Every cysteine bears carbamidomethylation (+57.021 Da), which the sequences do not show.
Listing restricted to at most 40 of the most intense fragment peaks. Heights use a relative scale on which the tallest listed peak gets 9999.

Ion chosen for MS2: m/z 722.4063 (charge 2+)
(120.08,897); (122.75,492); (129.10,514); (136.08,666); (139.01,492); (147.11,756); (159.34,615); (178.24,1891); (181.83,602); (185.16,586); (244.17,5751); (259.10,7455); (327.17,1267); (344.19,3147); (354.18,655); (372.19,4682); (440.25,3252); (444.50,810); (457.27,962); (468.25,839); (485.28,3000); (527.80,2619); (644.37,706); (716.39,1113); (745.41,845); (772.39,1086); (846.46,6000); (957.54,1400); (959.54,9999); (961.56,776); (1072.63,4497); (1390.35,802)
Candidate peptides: {"SGNLIITTSVVDPK": "99%"}
Explained intensity: 75%
Protein: Protein 4.1 homolog isoform X1 (LOC113494423, A0A7E5VJS5)
Protein's organism: Trichoplusia ni
Measured neutral mass: 1442.798 Da
Residues whose order the peaks leave open: S1-N3, S9-D12
Peak annotations:
mz,ion
147.11,y1
244.17,y2
644.37,y6
745.41,y7
846.46,y8
959.54,y9
1072.63,y10
259.10,b3
372.19,b4
485.28,b5
129.10,y1-H2O
440.25,y4-H2O
354.18,b4-H2O
468.25,b5-NH3
344.19,a4

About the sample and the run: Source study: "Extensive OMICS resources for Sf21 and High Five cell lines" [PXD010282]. The study's record names Spodoptera frugiperda and Trichoplusia ni. Proteolysis was carried out with trypsin. Charge deconvolution was applied to those fragments whose charge was readable.